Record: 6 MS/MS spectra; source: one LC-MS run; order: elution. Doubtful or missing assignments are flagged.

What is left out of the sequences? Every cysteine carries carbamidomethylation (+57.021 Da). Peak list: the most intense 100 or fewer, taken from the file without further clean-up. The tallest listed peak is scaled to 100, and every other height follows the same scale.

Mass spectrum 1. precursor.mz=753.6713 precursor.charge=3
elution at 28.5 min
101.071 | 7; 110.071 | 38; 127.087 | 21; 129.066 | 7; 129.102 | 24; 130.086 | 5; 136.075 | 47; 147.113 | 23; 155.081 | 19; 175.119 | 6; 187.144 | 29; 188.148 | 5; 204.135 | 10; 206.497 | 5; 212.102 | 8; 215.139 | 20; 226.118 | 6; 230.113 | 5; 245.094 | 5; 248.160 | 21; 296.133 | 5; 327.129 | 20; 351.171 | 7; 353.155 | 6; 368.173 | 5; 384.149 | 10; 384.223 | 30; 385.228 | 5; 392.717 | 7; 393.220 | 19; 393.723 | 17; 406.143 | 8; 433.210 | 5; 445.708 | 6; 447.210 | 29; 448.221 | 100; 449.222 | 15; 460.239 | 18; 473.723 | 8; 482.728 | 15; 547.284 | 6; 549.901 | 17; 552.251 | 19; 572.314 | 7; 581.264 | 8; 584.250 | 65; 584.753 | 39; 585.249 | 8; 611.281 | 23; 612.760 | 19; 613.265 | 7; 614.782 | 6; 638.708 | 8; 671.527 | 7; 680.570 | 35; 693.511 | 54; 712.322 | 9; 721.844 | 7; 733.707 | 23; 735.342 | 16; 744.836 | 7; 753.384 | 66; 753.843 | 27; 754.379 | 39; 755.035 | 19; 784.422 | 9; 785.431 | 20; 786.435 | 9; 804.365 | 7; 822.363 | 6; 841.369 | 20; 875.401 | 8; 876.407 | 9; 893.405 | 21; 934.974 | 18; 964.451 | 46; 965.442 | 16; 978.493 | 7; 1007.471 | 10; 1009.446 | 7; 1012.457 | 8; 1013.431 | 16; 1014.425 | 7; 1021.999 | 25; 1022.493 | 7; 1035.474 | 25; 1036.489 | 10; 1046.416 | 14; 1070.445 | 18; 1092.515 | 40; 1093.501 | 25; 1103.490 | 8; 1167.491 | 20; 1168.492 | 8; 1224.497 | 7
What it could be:
1) SAHGPLGDSAAAGPGGDTEYPM[Oxidation]GK 0.99
Chemical formula: C94H143N27O36S | Mass error: +0.5 ppm | Explained intensity: 57% | Protein's organism: Mus musculus
Marked peaks:
mz,ion
147.11,y(1)
204.14,y(2)
351.17,y(3)
448.22,y(4)
611.28,y(5)
841.37,y(7)
1013.43,y(9)
1070.45,y(10)
1167.49,y(11)
584.25,y(11) 2+
1224.50,y(12)
612.76,y(12) 2+
296.13,b(3)
353.16,b(4)
735.34,b(8)
368.17,b(8) 2+
822.36,b(9)
893.41,b(10)
447.21,b(10) 2+
964.45,b(11)
482.73,b(11) 2+
1035.47,b(12)
1092.52,b(13)
129.10,y(1)-H2O
130.09,y(1)-NH3
384.22,y(4)-CH4SO
547.28,y(5)-CH4SO
1103.49,y(11)-CH4SO
552.25,y(11)-CH4SO 2+
804.37,b(9)-H2O
875.40,b(10)-H2O
473.72,b(11)-H2O 2+
614.78,b(15)-H2O 2+
101.07,internal-AG-CO
127.09,internal-GP-CO
129.07,internal-AG
155.08,internal-GP
212.10,internal-GPG
226.12,internal-AGP
230.11,internal-SAA
245.09,internal-PM[Oxidation]
327.13,internal-PGGD
110.07,H immonium
136.08,Y immonium
385.23,y(4)-CH4SO 13C
449.22,y(4) 13C
584.75,y(11) 2+ 13C
585.25,y(11) 2+ 13C2
613.27,y(12) 2+ 13C
1014.43,y(9) 13C
1168.49,y(11) 13C

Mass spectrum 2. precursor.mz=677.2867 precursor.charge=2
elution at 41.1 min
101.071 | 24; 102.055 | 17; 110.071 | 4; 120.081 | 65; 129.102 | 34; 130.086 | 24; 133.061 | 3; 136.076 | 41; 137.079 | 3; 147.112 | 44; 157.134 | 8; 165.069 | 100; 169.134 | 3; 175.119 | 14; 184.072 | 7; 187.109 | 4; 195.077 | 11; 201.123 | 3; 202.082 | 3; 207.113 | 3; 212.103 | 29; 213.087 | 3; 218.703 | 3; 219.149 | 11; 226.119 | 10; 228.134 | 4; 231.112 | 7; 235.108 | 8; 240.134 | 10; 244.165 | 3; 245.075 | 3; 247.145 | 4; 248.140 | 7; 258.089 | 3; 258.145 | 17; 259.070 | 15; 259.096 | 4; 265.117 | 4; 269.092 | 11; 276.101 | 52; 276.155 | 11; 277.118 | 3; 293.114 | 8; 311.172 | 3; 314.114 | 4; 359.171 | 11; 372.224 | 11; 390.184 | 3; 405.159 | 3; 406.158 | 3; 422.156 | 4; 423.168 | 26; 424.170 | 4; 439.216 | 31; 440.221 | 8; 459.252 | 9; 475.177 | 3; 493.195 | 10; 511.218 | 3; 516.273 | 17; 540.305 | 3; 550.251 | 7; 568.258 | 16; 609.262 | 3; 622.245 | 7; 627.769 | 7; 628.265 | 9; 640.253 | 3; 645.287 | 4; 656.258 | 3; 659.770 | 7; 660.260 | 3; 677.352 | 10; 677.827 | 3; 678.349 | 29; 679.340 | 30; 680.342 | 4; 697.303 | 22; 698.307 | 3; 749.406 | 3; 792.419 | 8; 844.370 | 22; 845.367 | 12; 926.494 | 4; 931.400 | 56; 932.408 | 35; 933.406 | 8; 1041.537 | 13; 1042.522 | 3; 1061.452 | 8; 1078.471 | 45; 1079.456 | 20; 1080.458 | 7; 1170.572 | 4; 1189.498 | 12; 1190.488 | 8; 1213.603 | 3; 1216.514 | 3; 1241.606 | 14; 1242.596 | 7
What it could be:
1) M[Oxidation]QFSFEEYEK 0.99
Chemical formula: C61H84N12O21S | Mass error: -0.5 ppm | Explained intensity: 59% | Protein's organism: Mus musculus
Marked peaks:
mz,ion
147.11,y(1)
276.16,y(2)
439.22,y(3)
568.26,y(4)
697.30,y(5)
844.37,y(6)
931.40,y(7)
1078.47,y(8)
276.10,b(2)
423.17,b(3)
129.10,y(1)-H2O
130.09,y(1)-NH3
258.15,y(2)-H2O
550.25,y(4)-H2O
1061.45,y(8)-NH3
1189.50,y(9)-NH3
212.10,b(2)-CH4SO
258.09,b(2)-H2O
359.17,b(3)-CH4SO
405.16,b(3)-H2O
645.29,prec-CH4SO 2+
207.11,internal-FS-CO
235.11,internal-FS
265.12,internal-EY-CO
277.12,internal-FE
293.11,internal-EY
406.16,internal-FEE
422.16,internal-EEY
493.20,internal-SFEE
511.22,internal-FSFE
101.07,Q immonium
102.06,E immonium
120.08,F immonium
136.08,Y immonium
137.08,Y immonium 13C
424.17,b(3) 13C
440.22,y(3) 13C
698.31,y(5) 13C
845.37,y(6) 13C
932.41,y(7) 13C
933.41,y(7) 13C2

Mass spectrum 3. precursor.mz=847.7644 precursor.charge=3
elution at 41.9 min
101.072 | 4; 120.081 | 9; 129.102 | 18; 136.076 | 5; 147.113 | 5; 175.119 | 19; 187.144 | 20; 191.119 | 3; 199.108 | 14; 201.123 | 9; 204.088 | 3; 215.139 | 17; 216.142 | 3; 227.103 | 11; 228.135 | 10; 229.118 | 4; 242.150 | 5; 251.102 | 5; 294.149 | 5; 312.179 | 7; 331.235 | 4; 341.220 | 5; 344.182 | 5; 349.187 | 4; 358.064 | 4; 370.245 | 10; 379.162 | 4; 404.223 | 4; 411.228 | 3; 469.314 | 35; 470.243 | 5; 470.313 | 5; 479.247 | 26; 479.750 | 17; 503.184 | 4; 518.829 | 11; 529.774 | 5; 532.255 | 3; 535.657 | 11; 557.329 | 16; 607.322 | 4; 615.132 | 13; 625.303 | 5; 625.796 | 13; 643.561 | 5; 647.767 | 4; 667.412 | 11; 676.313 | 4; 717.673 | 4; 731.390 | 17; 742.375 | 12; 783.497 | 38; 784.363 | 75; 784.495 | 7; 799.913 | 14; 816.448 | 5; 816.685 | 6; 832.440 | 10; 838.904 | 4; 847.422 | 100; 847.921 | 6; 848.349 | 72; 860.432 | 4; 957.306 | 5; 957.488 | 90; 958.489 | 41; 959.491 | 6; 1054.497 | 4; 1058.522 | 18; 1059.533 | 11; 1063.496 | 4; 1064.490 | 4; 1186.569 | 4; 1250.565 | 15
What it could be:
1) KLQVPTPEEM[Oxidation]SNLTPESSPELAK 0.90
Chemical formula: C109H181N27O40S | Mass error: +1.3 ppm | Explained intensity: 35% | Protein's organism: Mus musculus
Marked peaks:
mz,ion
147.11,y(1)
331.24,y(3)
557.33,y(5)
731.39,y(7)
860.43,y(8)
957.49,y(9)
479.25,y(9) 2+
529.77,y(10) 2+
370.25,b(3)
469.31,b(4)
667.41,b(6)
742.38,b(13) 2+
129.10,y(1)-H2O
201.12,y(2)-NH3
470.24,y(9)-H2O 2+
341.22,internal-LQV
101.07,Q immonium
470.31,b(4) 13C
479.75,y(9) 2+ 13C
958.49,y(9) 13C
959.49,y(9) 13C2

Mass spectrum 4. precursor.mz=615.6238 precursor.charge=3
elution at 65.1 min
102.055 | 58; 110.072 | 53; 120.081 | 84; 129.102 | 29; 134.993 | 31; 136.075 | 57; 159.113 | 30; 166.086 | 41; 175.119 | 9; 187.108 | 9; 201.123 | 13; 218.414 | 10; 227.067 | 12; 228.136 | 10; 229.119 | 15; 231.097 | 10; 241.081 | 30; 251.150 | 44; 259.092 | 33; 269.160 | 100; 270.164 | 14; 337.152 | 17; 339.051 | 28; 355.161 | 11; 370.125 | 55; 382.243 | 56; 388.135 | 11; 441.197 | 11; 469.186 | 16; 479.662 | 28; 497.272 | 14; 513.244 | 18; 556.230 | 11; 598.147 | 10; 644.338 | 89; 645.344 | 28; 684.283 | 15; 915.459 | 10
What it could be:
1) EEEVQSVEDGVFDIHL 0.90
Chemical formula: C80H121N19O31 | Mass error: +1.1 ppm | Explained intensity: 73% | Protein's organism: Mus musculus
Marked peaks:
mz,ion
269.16,y(2)
382.24,y(3)
497.27,y(4)
644.34,y(5)
915.46,y(8)
259.09,b(2)
388.14,b(3)
251.15,y(2)-H2O
241.08,b(2)-H2O
370.13,b(3)-H2O
469.19,b(4)-H2O
684.28,b(6)-H2O
102.06,a(1)
231.10,a(2)
159.11,internal-SV-CO
187.11,internal-SV
201.12,internal-EV-CO
228.14,internal-VQ
229.12,internal-EV
513.24,internal-FDIH
110.07,H immonium
120.08,F immonium
270.16,y(2) 13C
645.34,y(5) 13C

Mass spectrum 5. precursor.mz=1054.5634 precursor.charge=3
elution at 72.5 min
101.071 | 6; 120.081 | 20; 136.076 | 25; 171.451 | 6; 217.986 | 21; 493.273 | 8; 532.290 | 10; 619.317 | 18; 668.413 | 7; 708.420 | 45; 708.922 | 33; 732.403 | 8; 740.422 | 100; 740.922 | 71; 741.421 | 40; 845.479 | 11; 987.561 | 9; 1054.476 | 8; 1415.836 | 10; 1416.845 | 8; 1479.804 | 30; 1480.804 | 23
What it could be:
1) VVM[Oxidation]KPIATVGESYQYPPANLAALLSPLM[Oxidation]R 0.60
Marked peaks:
mz,ion
532.29,y(4)
619.32,y(5)
732.40,y(6)
845.48,y(7)
987.56,y(9)
1479.80,y(14)
740.42,y(14) 2+
1415.84,y(14)-CH4SO
708.42,y(14)-CH4SO 2+
493.27,internal-PPANL
101.07,Q immonium
136.08,Y immonium
708.92,y(14)-CH4SO 2+ 13C
740.92,y(14) 2+ 13C
741.42,y(14) 2+ 13C2
1416.85,y(14)-CH4SO 13C
1480.80,y(14) 13C

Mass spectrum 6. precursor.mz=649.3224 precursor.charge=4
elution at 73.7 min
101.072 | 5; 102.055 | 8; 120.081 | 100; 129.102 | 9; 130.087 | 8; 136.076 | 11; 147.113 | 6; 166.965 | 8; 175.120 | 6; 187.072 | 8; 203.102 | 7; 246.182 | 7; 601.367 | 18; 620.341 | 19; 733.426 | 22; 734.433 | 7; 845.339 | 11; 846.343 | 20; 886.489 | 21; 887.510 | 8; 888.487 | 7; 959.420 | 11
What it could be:
1) TTEQDLKDYFSTFGEVLM[Oxidation]VQVK 0.60
Marked peaks:
mz,ion
147.11,y(1)
246.18,y(2)
620.34,y(5)
733.43,y(6)
203.10,b(2)
129.10,y(1)-H2O
130.09,y(1)-NH3
187.07,internal-GE
101.07,Q immonium
102.06,E immonium
120.08,F immonium
136.08,Y immonium
734.43,y(6) 13C

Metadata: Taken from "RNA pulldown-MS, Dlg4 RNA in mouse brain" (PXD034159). The sample was taken from Mus musculus. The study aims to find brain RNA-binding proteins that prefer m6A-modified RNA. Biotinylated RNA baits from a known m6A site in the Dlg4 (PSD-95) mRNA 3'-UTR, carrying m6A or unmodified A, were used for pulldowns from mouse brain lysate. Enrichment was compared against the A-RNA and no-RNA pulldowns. The sample: material: brain lysate; extract: RNA pulldown eluate (biotin elution). enzyme=trypsin. Note that the instrument was Q Exactive HF.